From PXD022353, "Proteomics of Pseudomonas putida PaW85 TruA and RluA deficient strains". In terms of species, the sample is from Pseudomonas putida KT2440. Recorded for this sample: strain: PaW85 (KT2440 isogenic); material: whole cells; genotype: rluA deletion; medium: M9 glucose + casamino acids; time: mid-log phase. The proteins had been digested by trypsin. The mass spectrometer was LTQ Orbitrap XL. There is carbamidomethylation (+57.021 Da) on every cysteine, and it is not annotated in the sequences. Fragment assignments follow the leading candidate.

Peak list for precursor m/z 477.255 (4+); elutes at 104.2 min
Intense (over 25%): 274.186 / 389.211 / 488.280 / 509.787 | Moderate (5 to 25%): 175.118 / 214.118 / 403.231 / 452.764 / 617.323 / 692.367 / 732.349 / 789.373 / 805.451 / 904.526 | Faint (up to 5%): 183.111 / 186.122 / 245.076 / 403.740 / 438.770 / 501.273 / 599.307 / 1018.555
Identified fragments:
y1 175.118
int. VN-28 186.122
int. VN 214.118
int. DE 245.076
y2 274.186
y3 389.211
b7^2+ 403.231
b8^2+ 452.764
y4 488.280
b9-17^2+ 501.273
b9^2+ 509.787
y5-18 599.307
y5 617.323
b6 692.367
y6 732.349
y7 789.373
b7 805.451
b8 904.526
b9 1018.555
Best match: IKHPSEIVNVGDEVDVR
Estimated probability: 99%
Other candidates: -
Modifications: none | Chemical formula: C82H136N24O28 | Calculated mass: 1904.9956 Da | Matched intensity: 98% | Protein match: 30S ribosomal protein S1 (rpsA, Q88M03)